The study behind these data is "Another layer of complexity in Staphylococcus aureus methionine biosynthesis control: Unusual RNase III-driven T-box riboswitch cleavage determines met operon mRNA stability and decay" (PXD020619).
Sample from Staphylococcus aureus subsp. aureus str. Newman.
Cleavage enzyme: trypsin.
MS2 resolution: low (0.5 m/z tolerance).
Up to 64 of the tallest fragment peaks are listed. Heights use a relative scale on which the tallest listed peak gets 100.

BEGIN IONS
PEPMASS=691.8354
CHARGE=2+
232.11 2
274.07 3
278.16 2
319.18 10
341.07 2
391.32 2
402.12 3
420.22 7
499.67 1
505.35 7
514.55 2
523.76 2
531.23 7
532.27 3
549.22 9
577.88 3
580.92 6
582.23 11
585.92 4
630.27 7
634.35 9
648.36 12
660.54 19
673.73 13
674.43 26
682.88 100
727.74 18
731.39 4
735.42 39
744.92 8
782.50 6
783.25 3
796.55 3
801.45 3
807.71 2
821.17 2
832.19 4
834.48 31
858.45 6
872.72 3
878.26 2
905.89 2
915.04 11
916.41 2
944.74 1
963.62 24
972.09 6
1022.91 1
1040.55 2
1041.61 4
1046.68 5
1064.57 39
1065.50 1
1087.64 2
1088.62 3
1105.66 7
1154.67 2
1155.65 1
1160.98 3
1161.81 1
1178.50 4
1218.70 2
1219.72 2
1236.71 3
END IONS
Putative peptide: (cam)-FNTEVTENLMK
Confidence in the match: 70%
Also possible: none
Marked peaks: 278.16: y2 | 319.18: b2 | 391.32: y3 | 402.12: b3-H2O | 420.22: b3 | 505.35: y4 | 531.23: b4-H2O | 549.22: b4 | 630.27: b5-H2O | 634.35: y5 | 648.36: b5 | 682.88: precursor-H2O++ | 731.39: b6-H2O | 735.42: y6 | 834.48: y7 | 963.62: y8 | 1046.68: y9-H2O | 1064.57: y9 | 1065.50: y9 iso1 | 1088.62: b9-NH3 | 1105.66: b9 | 1218.70: b10-H2O | 1219.72: b10-H2O iso1 | 1236.71: b10